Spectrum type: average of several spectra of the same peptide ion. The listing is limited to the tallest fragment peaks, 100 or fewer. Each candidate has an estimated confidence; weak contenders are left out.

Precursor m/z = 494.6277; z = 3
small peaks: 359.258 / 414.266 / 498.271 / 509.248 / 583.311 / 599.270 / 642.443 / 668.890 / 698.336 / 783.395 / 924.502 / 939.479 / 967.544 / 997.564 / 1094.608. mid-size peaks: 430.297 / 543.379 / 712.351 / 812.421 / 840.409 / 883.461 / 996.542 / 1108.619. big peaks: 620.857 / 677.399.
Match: GALSRPEEVLALVK 99%
Formula: C66H116N18O20
Cleavages seen: 7 of 13
Stretches of unproven order: G1-A2, S4-R5, P6-E8, L12-K14
What each peak is: y(3) = 359.26, y(4) = 430.30, y(5) = 543.38, y(6) = 642.44, y(9) = 997.56, y(11)^2 = 620.86, y(12)^2 = 677.40, b(8) = 840.41, b(9) = 939.48, y(12)-NH3^2 = 668.89, a(8) = 812.42

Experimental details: Species sampled: Zea mays. The fragmentation method was CID.